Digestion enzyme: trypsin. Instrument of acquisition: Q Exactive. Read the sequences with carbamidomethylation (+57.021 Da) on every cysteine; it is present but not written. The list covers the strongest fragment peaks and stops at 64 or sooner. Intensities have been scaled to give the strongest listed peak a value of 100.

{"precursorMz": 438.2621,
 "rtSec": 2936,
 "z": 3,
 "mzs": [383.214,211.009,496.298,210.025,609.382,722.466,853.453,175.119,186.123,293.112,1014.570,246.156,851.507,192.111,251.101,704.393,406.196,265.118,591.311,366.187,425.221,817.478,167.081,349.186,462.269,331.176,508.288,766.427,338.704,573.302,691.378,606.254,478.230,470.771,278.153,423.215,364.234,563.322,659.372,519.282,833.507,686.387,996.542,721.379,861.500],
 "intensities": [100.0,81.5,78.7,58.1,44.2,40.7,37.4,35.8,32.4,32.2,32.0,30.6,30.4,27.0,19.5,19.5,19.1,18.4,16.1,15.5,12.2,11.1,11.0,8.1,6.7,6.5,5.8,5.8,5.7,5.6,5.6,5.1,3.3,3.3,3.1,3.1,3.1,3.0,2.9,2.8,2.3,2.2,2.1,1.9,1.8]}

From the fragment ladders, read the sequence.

A neutral mass of 1311.764 Da follows from the precursor at m/z 438.2621 with charge 3+.

The y-ion series, read from the C-terminus, with a start of 19.018 (water plus a proton):
y1 175.119: +156.101 = R
y2 246.156: +71.037 = A
y3 383.214: +137.058 = H
y4 496.298: +113.084 = L/I
y5 609.382: +113.084 = L/I
y6 722.466: +113.084 = L/I
y7 851.507: +129.041 = E
y8 1014.570: +163.063 = Y
Gap from the last y ion to MH+: 298.20 = a gap, left open

b ions read from the N-terminal end; the starting point is a proton (1.007):
b 462.269: +461.262 = a gap, left open
b 591.311: +129.042 = E
b 704.393: +113.082 = L/I
b 817.478: +113.085 = L/I

So far the sequence reads [298.20 Da]YELLLHAR, with masses in place of the unread parts. Any L could be I.

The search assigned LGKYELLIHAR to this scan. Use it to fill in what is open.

LGK weighs 298.200, for the gap of 298.20.
Calculated mass 1311.766 Da; observed 1311.764 Da.

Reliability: 0.99
Peak annotations: 175.12 (y1); 186.12 (int(GK)); 192.11 (y3²⁺); 246.16 (y2); 265.12 (int(YE-CO)); 293.11 (int(YE)); 349.19 (int(GKY)); 364.23 (int(LIH)); 366.19 (y3-NH3); 383.21 (y3); 406.20 (int(YEL)); 462.27 (b4); 478.23 (int(GKYE)); 496.30 (y4); 519.28 (int(YELL)); 563.32 (y9-NH3²⁺); 573.30 (b5-H2O); 591.31 (b5); 609.38 (y5); 686.39 (b6-H2O); 704.39 (b6); 722.47 (y6); 817.48 (b7); 851.51 (y7); 1014.57 (y8)